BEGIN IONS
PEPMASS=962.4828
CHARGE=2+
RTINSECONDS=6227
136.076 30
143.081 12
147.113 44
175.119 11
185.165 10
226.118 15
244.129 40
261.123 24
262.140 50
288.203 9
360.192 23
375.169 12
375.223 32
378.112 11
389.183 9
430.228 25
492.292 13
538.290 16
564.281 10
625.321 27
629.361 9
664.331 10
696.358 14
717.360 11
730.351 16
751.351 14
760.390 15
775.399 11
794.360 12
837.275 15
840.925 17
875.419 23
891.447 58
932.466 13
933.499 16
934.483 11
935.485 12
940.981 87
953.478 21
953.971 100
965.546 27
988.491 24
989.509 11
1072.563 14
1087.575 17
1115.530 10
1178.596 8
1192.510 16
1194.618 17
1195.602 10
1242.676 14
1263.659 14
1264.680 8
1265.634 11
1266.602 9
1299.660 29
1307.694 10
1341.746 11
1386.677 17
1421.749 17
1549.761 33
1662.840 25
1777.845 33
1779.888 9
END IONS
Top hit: (carb)-VTMQNLNDRLASYLDK
Estimated confidence: confident
Modified residues: carbamylation on the N-terminus | Molecular formula: C81H134N24O28S | Monoisotopic mass: 1922.9520 Da | Precursor error: -0.5 ppm | Cleavages seen: 14 of 15 | Observed mass: 1922.951 Da | Order taken from the database: N7-D8
Fragment annotation:
- y1, 147.113
- y2, 262.140
- y3, 375.223
- y4, 538.290
- y5, 625.321
- y6, 696.358
- y8, 965.546
- y10, 1194.618
- y11, 1307.694
- y12, 1421.749
- y13^2+, 775.399
- y14^2+, 840.925
- y15^2+, 891.447
- b1, 143.081
- b2, 244.129
- b3, 375.169
- b6, 730.351
- b9, 1115.530
- b11, 1299.660
- b12, 1386.677
- b13, 1549.761
- b14, 1662.840
- b15, 1777.845
- b2-H2O, 226.118
- parent-H2O^2+, 953.478
- parent-NH3^2+, 953.971
- immonium Y, 136.076

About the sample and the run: In terms of species, the sample is from Homo sapiens. Proteins were subjected to digestion with trypsin. Fragmentation mode: HCD.